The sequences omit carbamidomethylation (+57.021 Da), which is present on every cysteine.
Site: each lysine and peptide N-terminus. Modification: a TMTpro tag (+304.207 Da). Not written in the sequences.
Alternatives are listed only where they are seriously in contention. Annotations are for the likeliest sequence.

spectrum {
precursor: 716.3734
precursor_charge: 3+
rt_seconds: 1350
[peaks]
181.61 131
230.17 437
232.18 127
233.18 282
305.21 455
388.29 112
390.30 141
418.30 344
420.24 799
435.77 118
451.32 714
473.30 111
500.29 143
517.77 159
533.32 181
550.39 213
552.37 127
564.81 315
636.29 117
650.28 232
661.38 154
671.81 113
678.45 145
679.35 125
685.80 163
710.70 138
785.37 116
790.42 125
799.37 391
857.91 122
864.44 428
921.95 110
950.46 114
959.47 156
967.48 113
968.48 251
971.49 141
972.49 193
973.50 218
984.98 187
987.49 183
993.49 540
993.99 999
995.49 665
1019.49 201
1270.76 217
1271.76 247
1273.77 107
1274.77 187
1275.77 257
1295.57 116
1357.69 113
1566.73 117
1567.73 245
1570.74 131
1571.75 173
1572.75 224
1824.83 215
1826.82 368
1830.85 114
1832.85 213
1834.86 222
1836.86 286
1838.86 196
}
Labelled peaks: 451.32 is y1 +K, 550.39 is y2 +V, 678.45 is y3 +Q, 500.29 is y6²⁺ +E[+21.9819]AV, 564.81 is y7²⁺ +E, 1357.69 is y9 +ND, 679.35 is y9²⁺, 864.44 is y12²⁺ +IQE, 420.24 is b1 +D, 533.32 is b2 +I, 661.38 is b3 +Q, 790.42 is b4 +E, 1019.49 is b6 +ND, 710.70 is precursor-NH3³⁺, 305.21 is cleaved tag
Assignment: DIQENDEEAVQVK plus a sodium ion in place of a proton (+21.982 Da), site not determined (90%)
Species: Homo sapiens
Observed mass: 2146.098 Da

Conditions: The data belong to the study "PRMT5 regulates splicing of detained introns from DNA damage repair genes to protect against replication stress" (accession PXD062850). Sample species: Homo sapiens. Urea lysis, reduction and alkylation, chloroform-methanol precipitation, LysC/trypsin digestion, TMT labelling, basic pH reversed-phase fractionation (96 concatenated to 24, 12 analysed), LC-MS/MS on Orbitrap Eclipse. Experimental condition: material: Merkel cell carcinoma cells. Protease used: trypsin. Tandem mass spectra were obtained on Orbitrap Eclipse by means of HCD fragmentation.